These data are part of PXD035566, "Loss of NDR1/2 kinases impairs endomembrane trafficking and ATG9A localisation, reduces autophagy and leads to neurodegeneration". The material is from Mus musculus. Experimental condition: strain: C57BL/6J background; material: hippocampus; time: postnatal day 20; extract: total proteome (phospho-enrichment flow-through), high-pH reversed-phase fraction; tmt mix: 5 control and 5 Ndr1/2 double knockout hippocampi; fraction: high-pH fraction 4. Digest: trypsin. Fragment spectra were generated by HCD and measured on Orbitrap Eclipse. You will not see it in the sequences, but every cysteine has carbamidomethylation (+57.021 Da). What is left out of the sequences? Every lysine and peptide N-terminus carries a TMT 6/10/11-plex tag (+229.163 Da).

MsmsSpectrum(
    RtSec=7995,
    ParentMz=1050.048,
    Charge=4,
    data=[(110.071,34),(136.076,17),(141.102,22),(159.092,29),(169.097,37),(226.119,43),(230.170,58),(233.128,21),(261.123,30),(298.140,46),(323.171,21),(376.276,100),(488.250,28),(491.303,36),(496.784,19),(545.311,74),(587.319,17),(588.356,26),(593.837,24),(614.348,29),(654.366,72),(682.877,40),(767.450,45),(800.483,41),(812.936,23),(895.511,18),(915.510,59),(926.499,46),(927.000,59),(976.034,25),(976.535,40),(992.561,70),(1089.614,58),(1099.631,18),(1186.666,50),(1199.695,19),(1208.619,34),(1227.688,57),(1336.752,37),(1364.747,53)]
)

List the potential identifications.
RISVDDALQHPYINVWYDPAEVEAPPPQIYDK
Confidence in the match: firm, 99%
Close rivals: none

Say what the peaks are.
110.07  immonium H
136.08  immonium Y
141.10  int(PA-CO)
159.09  immonium W
169.10  int(PA)
226.12  int(PQ)
230.17  tag ion
233.13  int(PY-CO)
261.12  int(PY)
298.14  int(PAE)
323.17  int(PPQ)
376.28  y1
488.25  int(PYIN)
491.30  y2
496.78  y6 2+
545.31  y7 2+
587.32  int(PYINV)
593.84  y8 2+
614.35  b9 2+
654.37  y3
682.88  b10 2+
767.45  y4
800.48  b5
812.94  b12 2+
895.51  y5
915.51  b6
926.50  b14 2+
927.00  b14 2+ isotope
976.03  b15 2+
976.54  b15 2+ isotope
992.56  y6
1089.61  y7
1099.63  b8
1186.67  y8
1199.70  a9
1227.69  b9
1336.75  a10
1364.75  b10

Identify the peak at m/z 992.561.
The signal at m/z 992.561 is annotated y6: the last 6 residues (PQIYDK), charge 1+.

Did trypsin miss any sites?
Missed cleavages: 1; C-terminal to R1.